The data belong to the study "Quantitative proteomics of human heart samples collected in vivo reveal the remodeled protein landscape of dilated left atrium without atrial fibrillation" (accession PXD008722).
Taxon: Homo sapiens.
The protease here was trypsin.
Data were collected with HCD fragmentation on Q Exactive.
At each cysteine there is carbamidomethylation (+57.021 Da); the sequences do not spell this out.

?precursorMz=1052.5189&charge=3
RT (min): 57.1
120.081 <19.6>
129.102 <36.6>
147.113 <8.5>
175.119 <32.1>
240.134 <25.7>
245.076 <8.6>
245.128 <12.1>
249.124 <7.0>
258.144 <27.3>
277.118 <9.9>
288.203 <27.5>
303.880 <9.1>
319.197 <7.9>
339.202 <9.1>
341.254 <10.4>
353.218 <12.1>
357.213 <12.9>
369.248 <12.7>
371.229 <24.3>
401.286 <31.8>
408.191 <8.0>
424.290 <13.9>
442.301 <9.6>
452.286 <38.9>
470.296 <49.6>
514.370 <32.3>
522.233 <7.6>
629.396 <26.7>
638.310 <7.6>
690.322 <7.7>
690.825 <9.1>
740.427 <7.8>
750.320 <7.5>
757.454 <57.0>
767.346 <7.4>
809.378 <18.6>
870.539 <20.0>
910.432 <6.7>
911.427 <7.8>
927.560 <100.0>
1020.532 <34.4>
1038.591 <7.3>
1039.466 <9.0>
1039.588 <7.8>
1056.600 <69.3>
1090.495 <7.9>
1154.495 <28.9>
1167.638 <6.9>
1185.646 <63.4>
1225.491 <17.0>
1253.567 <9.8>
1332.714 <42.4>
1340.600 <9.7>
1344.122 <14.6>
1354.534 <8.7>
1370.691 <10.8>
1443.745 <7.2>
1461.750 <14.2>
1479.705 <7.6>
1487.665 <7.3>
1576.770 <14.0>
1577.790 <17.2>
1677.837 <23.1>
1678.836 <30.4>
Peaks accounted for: 175.119 [y1] | 288.203 [y2] | 401.286 [y3] | 514.370 [y4] | 629.396 [y5] | 757.454 [y6] | 870.539 [y7] | 927.560 [y8] | 1056.600 [y9] | 1185.646 [y10] | 1332.714 [y11] | 1461.750 [y12] | 1576.770 [y13] | 1677.837 [y14] | 258.144 [b2] | 371.229 [b3] | 470.296 [b4] | 690.322 [b12^2] | 740.427 [y6-NH3] | 1038.591 [y9-H2O] | 1167.638 [y10-H2O] | 1443.745 [y12-H2O] | 240.134 [b2-H2O] | 353.218 [b3-H2O] | 452.286 [b4-H2O] | 442.301 [a4] | 245.076 [internal DE] | 245.128 [internal PF] | 249.124 [internal EF-CO] | 277.118 [internal EF] | 341.254 [internal KIV] | 408.191 [internal PFY] | 522.233 [internal PFYN] | 120.081 [Imm-F] | 690.825 [b12^2 iso1] | 1039.588 [y9-H2O iso1] | 1678.836 [y14 iso1]
First choice: EKIVPFYNGGNCVTDEFEEGIQDIILR
Match confidence: confident
Mods: only the fixed ones | Chemical formula: C140H215N35O46S | Calculated monoisotopic mass: 3154.5281 Da | Explained intensity: 72% | Bond coverage: 18 of 26 | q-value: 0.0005 | Species: Homo sapiens | Stretches of unproven order: E1-K2, P5-C12